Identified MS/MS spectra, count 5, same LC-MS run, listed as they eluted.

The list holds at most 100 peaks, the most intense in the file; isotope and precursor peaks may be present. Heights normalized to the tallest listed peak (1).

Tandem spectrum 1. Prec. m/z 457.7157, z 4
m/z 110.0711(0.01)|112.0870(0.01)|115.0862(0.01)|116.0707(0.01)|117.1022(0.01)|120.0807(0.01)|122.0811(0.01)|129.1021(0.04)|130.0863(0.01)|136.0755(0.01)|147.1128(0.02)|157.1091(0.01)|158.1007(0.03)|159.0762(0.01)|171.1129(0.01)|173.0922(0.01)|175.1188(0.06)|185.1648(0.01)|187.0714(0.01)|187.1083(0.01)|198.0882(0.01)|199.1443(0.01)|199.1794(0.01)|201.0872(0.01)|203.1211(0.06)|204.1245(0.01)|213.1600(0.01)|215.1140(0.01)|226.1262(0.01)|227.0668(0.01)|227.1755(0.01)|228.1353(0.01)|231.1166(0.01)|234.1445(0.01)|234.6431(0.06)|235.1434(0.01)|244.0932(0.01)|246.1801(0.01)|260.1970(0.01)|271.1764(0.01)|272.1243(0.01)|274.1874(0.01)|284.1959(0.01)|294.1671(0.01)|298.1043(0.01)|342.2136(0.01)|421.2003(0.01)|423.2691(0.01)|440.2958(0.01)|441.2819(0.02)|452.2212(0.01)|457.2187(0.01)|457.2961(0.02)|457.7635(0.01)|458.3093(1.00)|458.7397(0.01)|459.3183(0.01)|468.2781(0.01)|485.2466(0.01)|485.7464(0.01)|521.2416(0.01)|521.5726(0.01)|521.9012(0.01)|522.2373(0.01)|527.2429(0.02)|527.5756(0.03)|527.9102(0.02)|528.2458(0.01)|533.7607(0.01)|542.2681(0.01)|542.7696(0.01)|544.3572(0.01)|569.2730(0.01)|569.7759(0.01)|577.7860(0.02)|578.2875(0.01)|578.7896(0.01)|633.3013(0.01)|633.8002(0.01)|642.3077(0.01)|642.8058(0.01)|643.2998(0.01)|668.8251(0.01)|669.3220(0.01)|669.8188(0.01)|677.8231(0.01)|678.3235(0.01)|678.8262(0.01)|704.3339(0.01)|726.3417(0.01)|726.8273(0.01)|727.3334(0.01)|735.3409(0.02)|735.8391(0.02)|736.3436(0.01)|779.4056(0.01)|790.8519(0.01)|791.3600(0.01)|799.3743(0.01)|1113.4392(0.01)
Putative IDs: {"MVQDAEANKEEDHRR": 0.99}
Fragment ions: 175.1188 y1; 468.2781 y3; 234.6431 y3++; 421.2003 y6++; 485.2466 y7++; 542.2681 y8++; 577.7860 y9++; 642.3077 y10++; 677.8231 y11++; 452.2212 y11+++; 735.3409 y12++; 799.3743 y13++; 231.1166 b2; 157.1091 y1-H2O; 569.2730 y9-NH3++; 633.3013 y10-H2O++; 668.8251 y11-H2O++; 726.3417 y12-H2O++; 726.8273 y12-NH3++; 790.8519 y13-NH3++; 203.1211 a2; 159.0762 int. DA-CO; 173.0922 int. AE-CO; 187.0714 int. DA; 201.0872 int. AE; 228.1353 int. VQ; 244.0932 int. QD; 272.1243 int. AEA; 294.1671 int. HR; 110.0711 immonium H; 112.0870 immonium R-NH3; 204.1245 a2 isotope; 235.1434 y3++ isotope; 485.7464 y7++ isotope; 542.7696 y8++ isotope; 569.7759 y9-NH3++ isotope; 578.2875 y9++ isotope; 578.7896 y9++ 2nd isotope; 633.8002 y10-H2O++ isotope; 642.8058 y10++ isotope; 669.3220 y11-H2O++ isotope; 669.8188 y11-H2O++ 2nd isotope; 678.3235 y11++ isotope; 678.8262 y11++ 2nd isotope; 727.3334 y12-NH3++ isotope; 735.8391 y12++ isotope; 736.3436 y12++ 2nd isotope; 791.3600 y13-NH3++ isotope

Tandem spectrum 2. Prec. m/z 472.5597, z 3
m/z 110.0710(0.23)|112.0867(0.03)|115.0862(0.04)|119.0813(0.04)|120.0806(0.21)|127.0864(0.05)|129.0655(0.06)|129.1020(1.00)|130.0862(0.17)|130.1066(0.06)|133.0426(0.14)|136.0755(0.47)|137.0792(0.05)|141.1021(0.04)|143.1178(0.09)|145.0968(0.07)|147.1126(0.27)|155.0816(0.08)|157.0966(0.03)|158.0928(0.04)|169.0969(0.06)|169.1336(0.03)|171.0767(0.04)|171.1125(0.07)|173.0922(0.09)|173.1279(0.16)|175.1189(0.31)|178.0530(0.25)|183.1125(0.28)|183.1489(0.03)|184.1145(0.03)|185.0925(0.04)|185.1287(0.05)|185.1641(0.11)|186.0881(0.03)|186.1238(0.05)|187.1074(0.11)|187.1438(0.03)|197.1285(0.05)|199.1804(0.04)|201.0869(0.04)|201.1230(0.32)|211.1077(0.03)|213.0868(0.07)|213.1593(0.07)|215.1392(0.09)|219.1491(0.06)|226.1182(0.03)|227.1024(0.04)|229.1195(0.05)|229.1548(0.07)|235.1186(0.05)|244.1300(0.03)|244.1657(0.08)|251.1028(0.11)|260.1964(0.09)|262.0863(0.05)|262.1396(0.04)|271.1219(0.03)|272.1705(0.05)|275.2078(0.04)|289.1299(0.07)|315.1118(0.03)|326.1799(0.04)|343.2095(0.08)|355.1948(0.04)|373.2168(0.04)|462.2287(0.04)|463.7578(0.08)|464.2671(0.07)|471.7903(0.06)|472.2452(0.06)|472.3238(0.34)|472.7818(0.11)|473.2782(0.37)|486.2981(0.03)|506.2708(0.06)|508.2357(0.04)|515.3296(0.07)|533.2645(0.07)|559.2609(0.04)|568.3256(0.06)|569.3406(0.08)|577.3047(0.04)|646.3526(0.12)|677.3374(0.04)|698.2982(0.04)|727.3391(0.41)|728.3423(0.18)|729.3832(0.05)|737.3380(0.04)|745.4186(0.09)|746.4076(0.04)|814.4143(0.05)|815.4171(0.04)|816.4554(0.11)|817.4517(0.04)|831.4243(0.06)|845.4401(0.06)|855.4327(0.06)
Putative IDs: {"EVATC(cam)KPEYYR": 0.98}
Fragment ions: 175.1189 y1; 727.3391 y5; 855.4327 y6; 508.2357 y7++; 229.1195 b2; 158.0928 y1-NH3; 211.1077 b2-H2O; 201.1230 a2; 112.0867 immonium R-NH3; 133.0426 immonium C(cam); 136.0755 immonium Y; 137.0792 immonium Y isotope; 728.3423 y5 isotope

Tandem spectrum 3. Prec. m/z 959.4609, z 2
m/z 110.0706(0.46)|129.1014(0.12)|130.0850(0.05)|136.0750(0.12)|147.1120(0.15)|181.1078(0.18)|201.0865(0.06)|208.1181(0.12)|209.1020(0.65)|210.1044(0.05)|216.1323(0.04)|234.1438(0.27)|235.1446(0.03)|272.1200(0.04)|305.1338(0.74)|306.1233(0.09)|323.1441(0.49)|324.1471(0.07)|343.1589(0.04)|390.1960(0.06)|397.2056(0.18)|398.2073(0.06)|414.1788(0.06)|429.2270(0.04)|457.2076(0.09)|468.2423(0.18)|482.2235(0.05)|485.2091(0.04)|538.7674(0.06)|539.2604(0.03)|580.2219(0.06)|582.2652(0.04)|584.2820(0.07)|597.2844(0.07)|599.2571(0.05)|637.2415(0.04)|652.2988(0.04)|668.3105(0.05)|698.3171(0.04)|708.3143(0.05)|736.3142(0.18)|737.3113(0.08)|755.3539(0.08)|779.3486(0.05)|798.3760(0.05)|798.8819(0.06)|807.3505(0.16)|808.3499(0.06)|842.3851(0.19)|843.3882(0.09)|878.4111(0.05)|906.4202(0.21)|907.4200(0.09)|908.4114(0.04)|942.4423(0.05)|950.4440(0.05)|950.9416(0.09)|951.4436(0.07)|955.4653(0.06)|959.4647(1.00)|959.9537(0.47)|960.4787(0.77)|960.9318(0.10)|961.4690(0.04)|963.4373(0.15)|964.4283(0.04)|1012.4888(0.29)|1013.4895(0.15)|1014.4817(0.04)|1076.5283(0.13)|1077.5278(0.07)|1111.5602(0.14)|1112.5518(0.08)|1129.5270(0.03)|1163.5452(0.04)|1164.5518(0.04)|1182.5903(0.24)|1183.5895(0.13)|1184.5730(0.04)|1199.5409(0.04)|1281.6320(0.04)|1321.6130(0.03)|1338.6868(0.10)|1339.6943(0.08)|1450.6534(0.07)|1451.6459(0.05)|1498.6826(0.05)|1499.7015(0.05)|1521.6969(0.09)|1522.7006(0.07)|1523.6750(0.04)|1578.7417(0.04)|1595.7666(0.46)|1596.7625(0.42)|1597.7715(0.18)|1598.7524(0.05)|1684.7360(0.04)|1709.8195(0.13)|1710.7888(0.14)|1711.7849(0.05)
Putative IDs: {"HANPC(cam)GVAVGISSAEAYSK": 0.99}
Fragment ions: 147.1120 y1; 234.1438 y2; 397.2056 y3; 468.2423 y4; 597.2844 y5; 755.3539 y7; 842.3851 y8; 955.4653 y9; 1012.4888 y10; 1111.5602 y11; 1182.5903 y12; 1338.6868 y14; 1595.7666 y16; 798.3760 y16++; 1709.8195 y17; 209.1020 b2; 323.1441 b3; 580.2219 b5; 637.2415 b6; 736.3142 b7; 807.3505 b8; 906.4202 b9; 963.4373 b10; 482.2235 b10++; 1076.5283 b11; 538.7674 b11++; 1163.5452 b12; 1321.6130 b14; 1450.6534 b15; 1521.6969 b16; 129.1014 y1-H2O; 130.0850 y1-NH3; 216.1323 y2-H2O; 1578.7417 y16-NH3; 305.1338 b3-H2O; 181.1078 a2; 950.4440 p-H2O++; 950.9416 p-NH3++; 201.0865 int. AE; 272.1200 int. AEA; 414.1788 int. PC(cam)GV; 584.2820 int. PC(cam)GVAV; 110.0706 immonium H; 136.0750 immonium Y; 210.1044 b2 isotope; 235.1446 y2 isotope; 324.1471 b3 isotope; 398.2073 y3 isotope; 737.3113 b7 isotope; 798.8819 y16++ isotope; 808.3499 b8 isotope; 843.3882 y8 isotope; 907.4200 b9 isotope; 951.4436 p-NH3++ isotope; 1013.4895 y10 isotope; 1077.5278 b11 isotope; 1164.5518 b12 isotope; 1183.5895 y12 isotope; 1339.6943 y14 isotope; 1451.6459 b15 isotope; 1522.7006 b16 isotope; 1596.7625 y16 isotope; 1597.7715 y16 2nd isotope

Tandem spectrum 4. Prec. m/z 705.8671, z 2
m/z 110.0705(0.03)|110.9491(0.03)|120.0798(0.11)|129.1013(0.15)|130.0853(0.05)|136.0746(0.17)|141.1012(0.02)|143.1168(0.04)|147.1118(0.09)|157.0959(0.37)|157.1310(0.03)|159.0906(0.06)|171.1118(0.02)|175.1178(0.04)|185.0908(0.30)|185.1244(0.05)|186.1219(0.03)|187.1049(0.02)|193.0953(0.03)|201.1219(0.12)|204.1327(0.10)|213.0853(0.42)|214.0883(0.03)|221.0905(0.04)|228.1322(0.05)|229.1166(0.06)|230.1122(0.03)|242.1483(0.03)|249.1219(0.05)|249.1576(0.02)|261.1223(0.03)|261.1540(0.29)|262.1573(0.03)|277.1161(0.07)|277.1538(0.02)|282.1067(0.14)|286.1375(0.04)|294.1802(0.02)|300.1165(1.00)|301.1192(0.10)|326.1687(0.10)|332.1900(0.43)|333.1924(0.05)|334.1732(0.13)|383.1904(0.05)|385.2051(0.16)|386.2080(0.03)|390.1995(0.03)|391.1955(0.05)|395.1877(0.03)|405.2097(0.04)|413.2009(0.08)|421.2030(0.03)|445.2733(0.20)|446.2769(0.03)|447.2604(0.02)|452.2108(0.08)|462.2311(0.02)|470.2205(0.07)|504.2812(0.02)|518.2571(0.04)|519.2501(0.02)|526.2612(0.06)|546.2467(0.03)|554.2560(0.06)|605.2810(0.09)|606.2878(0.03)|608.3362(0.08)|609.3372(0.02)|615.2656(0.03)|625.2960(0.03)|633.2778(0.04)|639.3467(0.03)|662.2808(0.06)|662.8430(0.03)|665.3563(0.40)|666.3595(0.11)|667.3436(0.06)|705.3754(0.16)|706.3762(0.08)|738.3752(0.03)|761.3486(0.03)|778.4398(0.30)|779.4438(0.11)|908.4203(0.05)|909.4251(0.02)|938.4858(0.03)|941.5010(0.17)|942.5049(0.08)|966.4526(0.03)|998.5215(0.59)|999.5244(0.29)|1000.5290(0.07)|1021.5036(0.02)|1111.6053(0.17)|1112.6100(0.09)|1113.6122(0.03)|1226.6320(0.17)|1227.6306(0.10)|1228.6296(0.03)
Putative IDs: {"SPDLGYLGYIAGGK": 0.99}
Fragment ions: 147.1118 y1; 204.1327 y2; 261.1540 y3; 332.1900 y4; 445.2733 y5; 608.3362 y6; 665.3563 y7; 778.4398 y8; 941.5010 y9; 998.5215 y10; 1111.6053 y11; 1226.6320 y12; 185.0908 b2; 300.1165 b3; 413.2009 b4; 470.2205 b5; 633.2778 b6; 966.4526 b9; 129.1013 y1-H2O; 130.0853 y1-NH3; 186.1219 y2-H2O; 187.1049 y2-NH3; 282.1067 b3-H2O; 395.1877 b4-H2O; 452.2108 b5-H2O; 157.0959 a2; 385.2051 a4; 143.1168 int. LG-CO; 171.1118 int. LG; 193.0953 int. GY-CO; 201.1219 int. DL-CO; 213.0853 int. PD; 221.0905 int. GY; 229.1166 int. DL; 242.1483 int. IAG; 249.1576 int. YL-CO; 277.1538 int. YL; 286.1375 int. DLG; 326.1687 int. PDL; 334.1732 int. LGY; 383.1904 int. PDLG; 391.1955 int. GYLG; 405.2097 int. GYIA; 136.0746 immonium Y; 214.0883 int. PD isotope; 262.1573 y3 isotope; 301.1192 b3 isotope; 333.1924 y4 isotope; 386.2080 a4 isotope; 446.2769 y5 isotope; 609.3372 y6 isotope; 666.3595 y7 isotope; 779.4438 y8 isotope; 942.5049 y9 isotope; 999.5244 y10 isotope; 1000.5290 y10 2nd isotope; 1112.6100 y11 isotope; 1113.6122 y11 2nd isotope; 1227.6306 y12 isotope; 1228.6296 y12 2nd isotope

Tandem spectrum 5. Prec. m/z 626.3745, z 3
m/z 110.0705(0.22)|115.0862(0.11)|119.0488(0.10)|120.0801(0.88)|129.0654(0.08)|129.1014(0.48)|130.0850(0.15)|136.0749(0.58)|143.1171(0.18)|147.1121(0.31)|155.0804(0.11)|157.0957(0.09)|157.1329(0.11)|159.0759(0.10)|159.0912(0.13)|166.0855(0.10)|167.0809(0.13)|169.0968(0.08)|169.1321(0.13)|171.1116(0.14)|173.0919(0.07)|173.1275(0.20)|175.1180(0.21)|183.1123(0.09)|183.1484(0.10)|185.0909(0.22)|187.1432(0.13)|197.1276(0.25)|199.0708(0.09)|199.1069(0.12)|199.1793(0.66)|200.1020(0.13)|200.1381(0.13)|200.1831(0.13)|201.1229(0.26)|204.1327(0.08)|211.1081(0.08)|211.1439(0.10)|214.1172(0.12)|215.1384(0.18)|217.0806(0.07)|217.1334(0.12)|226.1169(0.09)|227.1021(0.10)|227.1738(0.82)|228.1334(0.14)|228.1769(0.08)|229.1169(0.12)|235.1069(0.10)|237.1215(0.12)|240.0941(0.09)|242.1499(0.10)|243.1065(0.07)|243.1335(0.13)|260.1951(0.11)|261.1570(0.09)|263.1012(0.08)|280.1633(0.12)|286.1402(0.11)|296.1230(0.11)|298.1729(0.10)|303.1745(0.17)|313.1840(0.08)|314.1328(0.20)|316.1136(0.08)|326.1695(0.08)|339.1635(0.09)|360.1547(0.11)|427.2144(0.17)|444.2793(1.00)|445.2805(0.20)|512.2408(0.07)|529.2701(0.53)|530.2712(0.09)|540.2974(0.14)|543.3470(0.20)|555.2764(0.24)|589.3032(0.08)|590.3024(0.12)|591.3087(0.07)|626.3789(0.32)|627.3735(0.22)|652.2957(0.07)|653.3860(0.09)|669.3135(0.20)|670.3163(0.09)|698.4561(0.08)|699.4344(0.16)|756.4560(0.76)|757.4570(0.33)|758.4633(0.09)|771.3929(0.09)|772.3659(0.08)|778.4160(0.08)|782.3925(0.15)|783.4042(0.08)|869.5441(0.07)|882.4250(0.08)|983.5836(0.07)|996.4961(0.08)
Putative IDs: {"IIIPSELQNLGGVVPSIK": 0.99}
Fragment ions: 147.1121 y1; 260.1951 y2; 444.2793 y4; 543.3470 y5; 699.4344 y7; 756.4560 y8; 869.5441 y9; 983.5836 y10; 227.1738 b2; 653.3860 b6; 129.1014 y1-H2O; 130.0850 y1-NH3; 199.1793 a2; 214.1172 int. GGV; 228.1334 int. LGG; 280.1633 int. IPS-H2O; 296.1230 int. PSE-H2O; 298.1729 int. IPS; 313.1840 int. GGVV; 314.1328 int. PSE; 427.2144 int. IPSE; 555.2764 int. PSELQ; 669.3135 int. PSELQN; 200.1831 a2 isotope; 228.1769 b2 isotope; 445.2805 y4 isotope; 670.3163 int. PSELQN isotope; 757.4570 y8 isotope; 758.4633 y8 2nd isotope

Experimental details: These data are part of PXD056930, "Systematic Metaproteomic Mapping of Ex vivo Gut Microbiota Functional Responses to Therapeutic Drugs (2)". The study tests how 312 therapeutic compounds affect the metaproteomes of six ex vivo cultured human gut microbiota, looking at functional redundancy and antimicrobial resistance proteins. This deposit holds two label-free runs from the drug-screen plates. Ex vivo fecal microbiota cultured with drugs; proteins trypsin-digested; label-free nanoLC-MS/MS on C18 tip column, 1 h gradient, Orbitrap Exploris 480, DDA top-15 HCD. Recorded for this sample: organism: human gut metagenome; material: feces (ex vivo cultured gut microbiota). Proteins were proteolysed with trypsin. The spectra come from Orbitrap Exploris 480, and fragmentation was by HCD.